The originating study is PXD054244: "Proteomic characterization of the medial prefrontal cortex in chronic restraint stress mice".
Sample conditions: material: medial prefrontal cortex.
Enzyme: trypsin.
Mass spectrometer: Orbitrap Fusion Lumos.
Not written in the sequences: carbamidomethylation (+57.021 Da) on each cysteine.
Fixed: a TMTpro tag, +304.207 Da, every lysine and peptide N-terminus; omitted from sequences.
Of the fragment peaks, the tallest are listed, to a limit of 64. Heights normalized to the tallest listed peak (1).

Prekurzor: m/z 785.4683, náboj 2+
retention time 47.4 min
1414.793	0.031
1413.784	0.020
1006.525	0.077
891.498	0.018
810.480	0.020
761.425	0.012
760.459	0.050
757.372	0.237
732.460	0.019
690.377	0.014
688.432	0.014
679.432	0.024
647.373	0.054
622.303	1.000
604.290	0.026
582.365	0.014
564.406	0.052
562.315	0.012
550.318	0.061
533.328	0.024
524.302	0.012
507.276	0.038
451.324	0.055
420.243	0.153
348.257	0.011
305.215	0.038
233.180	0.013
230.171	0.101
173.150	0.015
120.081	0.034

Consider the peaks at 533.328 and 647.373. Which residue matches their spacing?
Subtraction gives 114.045, which matches the residue mass of asparagine (N) (114.043).

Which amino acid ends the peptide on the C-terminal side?
Lysine, written K.

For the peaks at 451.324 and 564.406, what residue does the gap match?
Observed difference: 113.082. Matching residue: leucine or isoleucine (L/I). Residue mass: 113.084.

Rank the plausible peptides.
DLNLMDIK
Chance of being right: 0.99

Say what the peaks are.
420.243 b_1, 1006.525 b_6, 451.324 y_1, 647.373 b_3, 564.406 y_2, 760.459 b_4, 305.215 whole tag, 533.328 b_2, 679.432 y_3, 810.480 y_4, 732.460 a_4, 891.498 b_5